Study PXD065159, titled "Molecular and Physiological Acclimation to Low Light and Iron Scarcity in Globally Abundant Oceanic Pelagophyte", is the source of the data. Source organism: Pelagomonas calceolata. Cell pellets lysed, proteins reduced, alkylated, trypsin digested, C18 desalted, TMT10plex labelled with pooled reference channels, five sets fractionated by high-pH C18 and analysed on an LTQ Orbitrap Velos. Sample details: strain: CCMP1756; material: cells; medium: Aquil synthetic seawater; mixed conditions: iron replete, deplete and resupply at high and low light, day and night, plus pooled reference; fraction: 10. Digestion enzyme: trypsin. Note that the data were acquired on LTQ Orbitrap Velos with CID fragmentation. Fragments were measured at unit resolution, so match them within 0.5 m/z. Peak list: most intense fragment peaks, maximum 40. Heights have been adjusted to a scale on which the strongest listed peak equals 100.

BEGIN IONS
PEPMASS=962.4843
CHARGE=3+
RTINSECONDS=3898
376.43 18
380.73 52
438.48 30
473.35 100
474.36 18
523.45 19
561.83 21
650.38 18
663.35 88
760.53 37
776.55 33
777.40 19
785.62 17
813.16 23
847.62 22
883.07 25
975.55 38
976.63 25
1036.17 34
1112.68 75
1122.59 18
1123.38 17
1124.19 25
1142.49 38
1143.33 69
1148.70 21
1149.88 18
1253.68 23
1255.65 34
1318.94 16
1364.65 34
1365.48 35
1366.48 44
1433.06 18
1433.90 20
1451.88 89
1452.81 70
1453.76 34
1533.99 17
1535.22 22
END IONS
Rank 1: [+229.1629]-TC[+57.0215]GDLAQFMVTNGLSADDVREK[+229.1629]
Conf.: confident, 99%
Chemical formula: C116[13C]8H203N31[15N]2O41S2
Precursor mass error: -5.3 ppm
Bonds covered: 13 of 21
Interpreted peaks: 376.43 (y_1); 380.73 (y_4 2+); 438.48 (y_5 2+); 473.35 (b_2-H2O); 474.36 (b_2-H2O M+1); 561.83 (b_8 2+); 663.35 (b_4); 760.53 (y_4); 776.55 (b_5); 777.40 (b_5 M+1); 813.16 (b_13 2+); 847.62 (b_6); 975.55 (b_7); 976.63 (b_7 M+1); 1122.59 (b_8); 1148.70 (y_8); 1149.88 (y_8 M+1); 1253.68 (b_9); 1255.65 (b_21 2+); 1318.94 (y_10); 1533.99 (y_12)